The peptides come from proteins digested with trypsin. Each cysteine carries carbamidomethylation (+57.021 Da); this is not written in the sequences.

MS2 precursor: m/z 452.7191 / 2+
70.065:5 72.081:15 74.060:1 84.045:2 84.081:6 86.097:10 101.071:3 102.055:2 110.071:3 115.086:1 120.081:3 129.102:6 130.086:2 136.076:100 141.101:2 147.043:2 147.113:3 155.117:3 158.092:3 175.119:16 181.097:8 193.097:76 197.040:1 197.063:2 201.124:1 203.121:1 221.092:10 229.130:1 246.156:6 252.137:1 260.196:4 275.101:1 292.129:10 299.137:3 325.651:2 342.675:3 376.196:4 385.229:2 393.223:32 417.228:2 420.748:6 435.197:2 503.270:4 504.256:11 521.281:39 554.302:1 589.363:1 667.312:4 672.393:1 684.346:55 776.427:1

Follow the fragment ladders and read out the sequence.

For precursor m/z 452.7191 and charge 2+: neutral mass 903.424 Da.

In the y series, reading runs from the C-terminus and begins at water plus a proton (19.018):
y1 175.119: +156.101 = R
y2 246.156: +71.037 = A
y3 393.223: +147.067 = F
y4 521.281: +128.058 = Q
y5 684.346: +163.065 = Y
Final y -> MH+: 220.08 = a gap that fits G + Y (order open)

Result: [220.08]YQFAR, incomplete where a mass is shown.

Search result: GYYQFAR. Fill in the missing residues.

220.08 = GY (calculated 220.085)
Whole peptide: calculated 903.424 Da, measured 903.424.

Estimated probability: 99%
Explained peaks:
mz,ion
136.076,imm(Y)
193.097,a(2)+
684.346,y(5)+
521.281,y(4)+
393.223,y(3)+
175.119,y(1)+
504.256,y(4)-NH3+
292.129,YQ internal
221.092,b(2)+
246.156,y(2)+
503.270,y(4)-H2O+
376.196,y(3)-NH3+
667.312,y(5)-NH3+
342.675,y(5)++
101.071,imm(Q)
120.081,imm(F)
158.092,y(1)-NH3+
84.045,imm(Q-NH3)
229.130,y(2)-NH3+